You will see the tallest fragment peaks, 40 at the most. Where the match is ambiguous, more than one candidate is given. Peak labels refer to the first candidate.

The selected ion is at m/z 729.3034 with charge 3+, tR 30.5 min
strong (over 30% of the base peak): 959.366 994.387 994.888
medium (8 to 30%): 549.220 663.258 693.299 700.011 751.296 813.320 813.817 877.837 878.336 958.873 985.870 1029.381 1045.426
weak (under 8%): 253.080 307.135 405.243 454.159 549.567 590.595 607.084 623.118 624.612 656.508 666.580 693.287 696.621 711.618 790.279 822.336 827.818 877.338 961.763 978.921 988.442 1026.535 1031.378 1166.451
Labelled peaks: y15^3 (663.26), y5 (751.30), y13^2 (877.34), y14^2 (958.87), y15-17^2 (985.87), y15^2 (994.39), y15^2 iso1 (994.89), y7 (1029.38), y8 (1166.45)
Candidate sequences:
* VVAYEGQSWHDYC(cam)FHC(cam)K 0.90
Theoretical neutral mass: 2184.9146 Da
Share of listed intensity explained: 47%
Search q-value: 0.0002
Measured neutral mass: 2184.888 Da
Peptide ends: one end was not made by the enzyme

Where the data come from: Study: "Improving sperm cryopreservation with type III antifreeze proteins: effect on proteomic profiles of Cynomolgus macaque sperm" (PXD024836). Conditions of this sample: organism: Macaca fascicularis; material: sperm. The proteins had been digested by trypsin. Spectra from timsTOF Pro.